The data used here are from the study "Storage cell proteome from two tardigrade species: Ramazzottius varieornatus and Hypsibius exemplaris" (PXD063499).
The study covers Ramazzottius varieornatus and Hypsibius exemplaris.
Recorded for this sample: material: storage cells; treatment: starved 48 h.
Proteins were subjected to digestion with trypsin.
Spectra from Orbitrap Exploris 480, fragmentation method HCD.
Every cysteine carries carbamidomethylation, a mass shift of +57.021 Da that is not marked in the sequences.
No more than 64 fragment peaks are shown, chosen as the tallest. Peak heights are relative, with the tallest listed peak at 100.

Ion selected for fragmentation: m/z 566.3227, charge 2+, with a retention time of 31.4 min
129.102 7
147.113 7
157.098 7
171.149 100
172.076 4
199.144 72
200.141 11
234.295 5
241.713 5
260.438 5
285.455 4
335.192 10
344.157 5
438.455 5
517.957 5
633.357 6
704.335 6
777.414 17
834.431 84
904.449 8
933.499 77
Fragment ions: 129.102 y1-H2O; 147.113 y1; 157.098 internal VG; 171.149 a2; 199.144 b2; 335.192 y3; 344.157 internal GSAQ; 633.357 y6; 777.414 y8; 834.431 y9; 933.499 y10
Top hit: VVVGGSAQVTSK
Assignment confidence: firm
Other candidates: none found
Modifications: none
Calculated mass: 1130.6295 Da
Precursor error: +1.2 ppm
Explained intensity: 87%
Bond coverage: 6 of 11
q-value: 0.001
Protein: Putative auto-transporter adhesin head GIN domain-containing protein (RvY_14593-1, A0A1D1VRY5)
Location: 125-136
Taxon: Ramazzottius varieornatus
Observed mass: 1130.631 Da